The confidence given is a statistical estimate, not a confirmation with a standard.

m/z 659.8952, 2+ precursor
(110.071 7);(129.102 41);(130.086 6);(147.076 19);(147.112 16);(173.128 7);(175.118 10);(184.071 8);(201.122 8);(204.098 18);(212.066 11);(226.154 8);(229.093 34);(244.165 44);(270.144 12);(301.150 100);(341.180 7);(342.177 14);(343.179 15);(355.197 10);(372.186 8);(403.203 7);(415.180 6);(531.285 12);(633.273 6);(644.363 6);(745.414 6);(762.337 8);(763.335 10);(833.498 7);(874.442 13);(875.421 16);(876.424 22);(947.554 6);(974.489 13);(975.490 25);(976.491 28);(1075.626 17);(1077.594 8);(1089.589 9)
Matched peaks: 147.112 [y1 +K], 244.165 [y2 +P], 1077.594 [y11], 833.498 [b9], 1075.626 [b11 +IE], 129.102 [y1-H2O], 130.086 [y1-NH3], 226.154 [y2-H2O], 355.197 [y3-H2O], 110.071 [H immonium]
Matches: {"KLGAGHVGIIEPK": "90%"}
Modifications: none
Chemical formula: C60H103N17O16
Calculated monoisotopic mass: 1317.7769 Da
Intensity explained: 26%
Cleavages seen: 4 of 12
Species: Mytilus edulis
Precursor neutral mass: 1317.776 Da
Residues whose order the peaks leave open: K1-L2, G3-I9, I10-E11

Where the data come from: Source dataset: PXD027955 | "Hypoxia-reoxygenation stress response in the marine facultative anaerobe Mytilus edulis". The sample was taken from Mytilus edulis. Sample conditions: material: digestive gland mitochondria; extract: phosphoprotein enrichment; treatment: normoxic control. The digesting enzyme was trypsin. Instrument: Q Exactive.